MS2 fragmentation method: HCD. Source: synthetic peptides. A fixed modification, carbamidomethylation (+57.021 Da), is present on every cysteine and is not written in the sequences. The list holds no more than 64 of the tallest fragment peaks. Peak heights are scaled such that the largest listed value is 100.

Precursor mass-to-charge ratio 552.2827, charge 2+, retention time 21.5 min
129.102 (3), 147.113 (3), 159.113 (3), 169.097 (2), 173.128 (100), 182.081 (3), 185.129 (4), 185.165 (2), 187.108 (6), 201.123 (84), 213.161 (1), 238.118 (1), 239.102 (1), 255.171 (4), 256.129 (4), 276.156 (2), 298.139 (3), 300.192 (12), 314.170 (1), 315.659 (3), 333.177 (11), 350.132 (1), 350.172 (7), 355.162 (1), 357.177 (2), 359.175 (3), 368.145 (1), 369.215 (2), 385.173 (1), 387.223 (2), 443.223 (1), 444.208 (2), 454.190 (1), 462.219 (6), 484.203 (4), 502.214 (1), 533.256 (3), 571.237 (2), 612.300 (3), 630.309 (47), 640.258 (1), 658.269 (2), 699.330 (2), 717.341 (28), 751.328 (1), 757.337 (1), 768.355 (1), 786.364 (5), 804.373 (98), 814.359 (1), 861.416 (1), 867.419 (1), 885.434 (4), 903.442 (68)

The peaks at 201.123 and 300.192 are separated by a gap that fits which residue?
The spacing of 99.069 matches valine (V), whose residue mass is 99.068.

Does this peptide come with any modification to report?
None.

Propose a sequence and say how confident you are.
{"SLVSSPAEGEK": "99%"}

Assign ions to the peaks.
mz,ion
147.113,y1
276.156,y2
333.177,y3
462.219,y4
533.256,y5
630.309,y6
315.659,y6++
717.341,y7
359.175,y7++
804.373,y8
903.442,y9
201.123,b2
300.192,b3
387.223,b4
129.102,y1-H2O
444.208,y4-H2O
612.300,y6-H2O
699.330,y7-H2O
350.172,y7-H2O++
786.364,y8-H2O
885.434,y9-H2O
443.223,y9-H2O++
369.215,b4-H2O
173.128,a2
159.113,internal VS-CO
169.097,internal PA
185.165,internal LV-CO
187.108,internal VS
213.161,internal LV
238.118,internal SPA-H2O
256.129,internal SPA
298.139,internal PAE
355.162,internal PAEG
385.173,internal SPAE
484.203,internal PAEGE

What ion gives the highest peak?
The signal at m/z 173.128 is annotated a2: the first 2 residues (SL), charge 1+, minus CO.

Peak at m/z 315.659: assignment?
m/z 315.659 is identified as y6++, representing the last 6 residues (PAEGEK), charge 2+.